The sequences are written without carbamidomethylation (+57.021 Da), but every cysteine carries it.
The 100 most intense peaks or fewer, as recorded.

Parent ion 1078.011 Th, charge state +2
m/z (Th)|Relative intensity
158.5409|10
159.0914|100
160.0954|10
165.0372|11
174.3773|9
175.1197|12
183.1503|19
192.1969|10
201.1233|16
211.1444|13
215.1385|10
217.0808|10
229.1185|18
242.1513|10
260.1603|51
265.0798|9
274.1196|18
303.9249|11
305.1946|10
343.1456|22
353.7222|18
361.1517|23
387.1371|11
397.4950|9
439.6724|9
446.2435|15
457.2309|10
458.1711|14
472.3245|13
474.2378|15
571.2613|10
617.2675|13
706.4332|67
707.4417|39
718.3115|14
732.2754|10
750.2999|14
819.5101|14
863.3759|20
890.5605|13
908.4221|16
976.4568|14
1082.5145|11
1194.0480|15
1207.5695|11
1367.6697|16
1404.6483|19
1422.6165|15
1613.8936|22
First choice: IDLDSDGFLTESELSSWIQ (fairly high)
Elemental formula: C95H143N21O36
Theoretical neutral mass: 2154.0005 Da
Intensity explained: 37%
Backbone bonds with an ion: 7 of 18
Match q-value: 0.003
Neutral mass: 2154.007 Da
What each peak is:
- 159.0914: immonium W
- 160.0954: immonium W isotope
- 201.1233: a2
- 229.1185: b2
- 242.1513: y2-H2O
- 260.1603: y2
- 361.1517: int SSW
- 446.2435: y3
- 457.2309: b4
- 474.2378: int LSSW
- 863.3759: b8
- 976.4568: b9
- 1422.6165: b13

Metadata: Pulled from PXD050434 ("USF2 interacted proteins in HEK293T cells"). This sample is of Homo sapiens origin. Sample conditions: strain: HEK293T; material: cells; genotype: overexpression of GFP-USF2; treatment: GFP-Trap pull-down (bait GFP-USF2); extract: GFP-Trap eluate. Digestion protease: trypsin. The mass spectrometer used was Orbitrap Exploris 240, with HCD as the fragmentation method.